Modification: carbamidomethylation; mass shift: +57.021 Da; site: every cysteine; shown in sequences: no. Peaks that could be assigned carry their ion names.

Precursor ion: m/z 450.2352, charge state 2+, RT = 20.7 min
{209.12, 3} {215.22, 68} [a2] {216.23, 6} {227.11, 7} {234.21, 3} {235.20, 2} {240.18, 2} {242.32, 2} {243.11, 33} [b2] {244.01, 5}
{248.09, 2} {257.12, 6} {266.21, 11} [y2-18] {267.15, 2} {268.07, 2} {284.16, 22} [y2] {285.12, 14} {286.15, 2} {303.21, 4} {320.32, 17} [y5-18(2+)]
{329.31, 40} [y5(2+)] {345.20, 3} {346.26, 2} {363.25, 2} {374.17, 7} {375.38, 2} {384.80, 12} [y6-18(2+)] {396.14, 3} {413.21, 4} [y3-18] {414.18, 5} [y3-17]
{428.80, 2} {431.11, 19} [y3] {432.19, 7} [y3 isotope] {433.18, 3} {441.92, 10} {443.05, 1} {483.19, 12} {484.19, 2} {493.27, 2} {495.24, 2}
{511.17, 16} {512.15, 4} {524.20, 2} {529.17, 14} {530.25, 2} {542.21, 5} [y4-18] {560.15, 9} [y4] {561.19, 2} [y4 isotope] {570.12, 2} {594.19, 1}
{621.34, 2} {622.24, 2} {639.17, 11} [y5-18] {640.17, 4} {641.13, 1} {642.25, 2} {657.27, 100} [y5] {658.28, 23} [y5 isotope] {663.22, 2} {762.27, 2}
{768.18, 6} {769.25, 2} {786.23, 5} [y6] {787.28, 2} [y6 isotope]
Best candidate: IEPEFHK (high)
Mods: none
Calculated monoisotopic mass: 898.4549 Da
Matched intensity: 69%
Protein: Dimodular nonribosomal peptide synthase (dhbF, P45745)
Protein positions: 1278-1284
Taxon: Bacillus subtilis
Observed mass: 898.456 Da
Residues whose order the peaks leave open: H6-K7

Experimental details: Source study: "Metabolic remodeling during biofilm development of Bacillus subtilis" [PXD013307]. Derived from Bacillus subtilis subsp. subtilis NCIB 3610 = ATCC 6051 = DSM 10. Experimental condition: strain: NCIB 3610; material: pellicle biofilm cells; time: 32 h. Proteins were cut into peptides with trypsin. Note that fragmentation was by HCD. Fragments were measured at unit resolution, so match them within 0.5 m/z.